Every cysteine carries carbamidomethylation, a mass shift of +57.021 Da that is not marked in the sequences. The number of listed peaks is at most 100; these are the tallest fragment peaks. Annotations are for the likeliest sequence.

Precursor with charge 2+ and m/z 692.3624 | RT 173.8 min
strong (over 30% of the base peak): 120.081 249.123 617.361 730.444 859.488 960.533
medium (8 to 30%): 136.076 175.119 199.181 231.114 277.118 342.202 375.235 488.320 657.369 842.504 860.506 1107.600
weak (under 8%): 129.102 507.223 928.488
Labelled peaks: 120.081: imm F | 175.119: y(1) | 249.123: a(2) | 277.118: b(2) | 375.235: y(3) | 488.320: y(4) | 507.223: b(4)-H2O | 617.361: y(5) | 730.444: y(6) | 859.488: y(7) | 960.533: y(8) | 1107.600: y(9)
Rank 1: EFFTEIELLSR
Probability correct: 0.99
Not ruled out: nothing close
Molecular formula: C64H98N14O20 | Intensity explained: 79% | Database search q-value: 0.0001

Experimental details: Proteolytic enzyme: trypsin. Acquisition instrument: Q Exactive.